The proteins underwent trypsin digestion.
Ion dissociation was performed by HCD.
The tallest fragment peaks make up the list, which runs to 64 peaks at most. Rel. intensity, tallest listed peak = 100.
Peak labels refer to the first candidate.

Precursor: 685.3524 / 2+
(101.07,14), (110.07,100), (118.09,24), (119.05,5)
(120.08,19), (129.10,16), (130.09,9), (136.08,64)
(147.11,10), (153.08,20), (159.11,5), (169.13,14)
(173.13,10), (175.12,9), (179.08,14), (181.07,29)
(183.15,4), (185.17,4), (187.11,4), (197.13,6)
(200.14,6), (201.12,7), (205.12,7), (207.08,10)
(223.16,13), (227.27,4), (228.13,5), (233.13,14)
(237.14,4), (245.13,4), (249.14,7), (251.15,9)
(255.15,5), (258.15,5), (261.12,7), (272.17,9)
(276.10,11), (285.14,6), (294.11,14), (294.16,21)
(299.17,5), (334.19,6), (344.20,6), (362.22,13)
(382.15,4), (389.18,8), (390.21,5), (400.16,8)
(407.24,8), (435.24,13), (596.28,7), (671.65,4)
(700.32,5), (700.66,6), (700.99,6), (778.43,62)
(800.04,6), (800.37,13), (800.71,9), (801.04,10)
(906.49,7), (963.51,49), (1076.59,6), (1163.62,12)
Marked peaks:
m/z 136.08: Y immonium
m/z 778.43: y6
m/z 963.51: y8
m/z 120.08: F immonium
m/z 294.11: b2
m/z 179.08: a1
m/z 101.07: Q immonium
m/z 435.24: y3
m/z 1163.62: y10
m/z 276.10: b2-H2O
m/z 207.08: b1
m/z 272.17: y2
m/z 175.12: y1
m/z 389.18: b3-H2O
m/z 906.49: y7
m/z 344.20: PFV internal
m/z 1076.59: y9
m/z 299.17: IGQ internal
m/z 255.15: y2-NH3
m/z 258.15: SIG internal
Best hit: (carb)-YSIGQPFVYPR (good)
Mods: carbamylation on the N-terminus
Elemental formula: C65H92N16O17
Intensity explained: 41%
Backbone bonds with an ion: 8 of 10
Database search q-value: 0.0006
Observed mass: 1368.690 Da